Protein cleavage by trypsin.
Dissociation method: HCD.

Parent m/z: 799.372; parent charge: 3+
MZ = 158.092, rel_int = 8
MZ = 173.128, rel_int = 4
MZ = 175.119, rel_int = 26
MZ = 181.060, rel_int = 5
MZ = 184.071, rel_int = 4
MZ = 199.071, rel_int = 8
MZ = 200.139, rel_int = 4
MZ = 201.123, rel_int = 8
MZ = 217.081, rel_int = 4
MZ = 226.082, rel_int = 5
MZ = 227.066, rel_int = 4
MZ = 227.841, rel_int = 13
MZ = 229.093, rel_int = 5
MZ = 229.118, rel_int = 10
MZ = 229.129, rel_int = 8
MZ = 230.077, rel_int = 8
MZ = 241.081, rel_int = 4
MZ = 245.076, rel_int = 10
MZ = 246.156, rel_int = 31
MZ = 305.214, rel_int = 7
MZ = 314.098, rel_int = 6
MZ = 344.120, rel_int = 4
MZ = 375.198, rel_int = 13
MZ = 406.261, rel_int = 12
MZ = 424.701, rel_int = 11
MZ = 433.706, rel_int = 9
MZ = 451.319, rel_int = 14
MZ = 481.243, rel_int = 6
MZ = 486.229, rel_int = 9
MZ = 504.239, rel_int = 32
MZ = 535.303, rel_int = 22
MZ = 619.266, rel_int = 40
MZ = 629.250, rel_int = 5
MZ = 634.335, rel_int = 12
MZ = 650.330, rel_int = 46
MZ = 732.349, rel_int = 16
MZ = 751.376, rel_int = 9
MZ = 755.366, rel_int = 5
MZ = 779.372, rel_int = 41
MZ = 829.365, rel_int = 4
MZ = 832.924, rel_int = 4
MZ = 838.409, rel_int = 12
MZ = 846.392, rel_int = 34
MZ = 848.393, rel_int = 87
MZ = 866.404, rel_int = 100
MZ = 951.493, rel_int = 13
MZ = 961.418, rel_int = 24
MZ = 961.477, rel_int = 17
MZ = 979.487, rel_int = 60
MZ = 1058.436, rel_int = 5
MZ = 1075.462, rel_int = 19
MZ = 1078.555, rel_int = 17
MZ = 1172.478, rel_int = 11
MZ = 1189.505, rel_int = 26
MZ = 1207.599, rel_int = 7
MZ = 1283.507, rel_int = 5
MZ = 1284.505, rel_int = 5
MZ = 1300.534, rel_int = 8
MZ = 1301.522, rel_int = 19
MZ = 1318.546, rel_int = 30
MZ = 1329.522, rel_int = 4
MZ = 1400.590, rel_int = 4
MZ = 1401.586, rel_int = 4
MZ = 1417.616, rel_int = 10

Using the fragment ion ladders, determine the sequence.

The precursor sits at m/z 799.372 with charge 3+, so the neutral mass is 2395.094 Da.

y series, reading in from the C-terminus, initial value water plus a proton (19.018):
y1 175.119: +156.101 = R
y2 246.156: +71.037 = A
y3 375.198: +129.042 = E
y4 504.239: +129.041 = E
y5 619.266: +115.027 = D
y6 732.349: +113.083 = L/I
y7 846.392: +114.043 = N
y8 961.418: +115.026 = D
y9 1075.462: +114.044 = N
y10 1189.505: +114.043 = N
y11 1318.546: +129.041 = E
y12 1417.616: +99.070 = V
Delta (MH+ - last y): 978.49 = a gap (residues unknown)

The b series goes from the N-terminus, and its starting value is a proton (1.007):
b1 406.261: +405.254 = T with the terminal +304.21
b2 535.303: +129.042 = E
b3 650.330: +115.027 = D
b4 779.372: +129.042 = E
b5 866.404: +87.032 = S
b6 979.487: +113.083 = L/I
b7 1078.555: +99.068 = V
b8 1207.599: +129.044 = E

For the matched peptide, [TMTpro]-TEDESLVENNDNIDEEAR, the calculated mass is 2395.095 Da. Caveat: nothing in these steps tells L from I.

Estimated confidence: firm
Peak annotations: y1-NH3 (158.092); SL-CO internal (173.128); y1 (175.119); ES-H2O internal (199.071); SL internal (201.123); ES internal (217.081); ED-H2O internal (227.066); NN internal (229.093); VE internal (229.118); y2-NH3 (229.129); ND internal (230.077); ED internal (245.076); y2 (246.156); intact tag (305.214); NND internal (344.120); y3 (375.198); b1 (406.261); y4-H2O (486.229); y4 (504.239); b2 (535.303); y5 (619.266); b3 (650.330); y6 (732.349); a4 (751.376); b4 (779.372); y7-NH3 (829.365); a5 (838.409); y7 (846.392); b5-H2O (848.393); b5 (866.404); a6 (951.493); y8 (961.418); b6-H2O (961.477); b6 (979.487); y9-NH3 (1058.436); y9 (1075.462); b7 (1078.555); y10-NH3 (1172.478); y10 (1189.505); b8 (1207.599); y11-H2O (1300.534); y11-NH3 (1301.522); y11 (1318.546); y12-NH3 (1400.590); y12-NH3 13C (1401.586); y12 (1417.616)